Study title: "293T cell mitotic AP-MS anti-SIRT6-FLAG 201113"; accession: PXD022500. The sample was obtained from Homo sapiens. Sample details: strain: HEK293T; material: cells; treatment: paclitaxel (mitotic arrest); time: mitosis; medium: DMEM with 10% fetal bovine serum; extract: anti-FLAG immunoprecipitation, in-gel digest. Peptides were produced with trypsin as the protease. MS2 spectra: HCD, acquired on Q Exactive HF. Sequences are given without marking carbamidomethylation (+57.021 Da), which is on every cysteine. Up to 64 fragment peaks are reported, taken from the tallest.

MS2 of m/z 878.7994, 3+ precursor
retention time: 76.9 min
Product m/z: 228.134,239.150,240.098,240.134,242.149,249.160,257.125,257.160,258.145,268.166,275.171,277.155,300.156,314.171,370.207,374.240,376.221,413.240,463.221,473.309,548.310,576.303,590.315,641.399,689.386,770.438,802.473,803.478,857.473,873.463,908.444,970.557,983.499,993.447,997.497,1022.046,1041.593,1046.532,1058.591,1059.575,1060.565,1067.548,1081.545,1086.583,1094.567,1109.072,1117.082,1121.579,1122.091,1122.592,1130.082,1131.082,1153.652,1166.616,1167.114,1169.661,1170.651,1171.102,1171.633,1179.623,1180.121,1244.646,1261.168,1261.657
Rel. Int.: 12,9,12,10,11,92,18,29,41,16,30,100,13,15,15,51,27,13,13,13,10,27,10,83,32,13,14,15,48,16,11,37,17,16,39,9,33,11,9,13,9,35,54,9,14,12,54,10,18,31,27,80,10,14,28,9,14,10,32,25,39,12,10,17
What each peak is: no assignments
Candidates, best first: unidentified
Observed mass: 2633.376 Da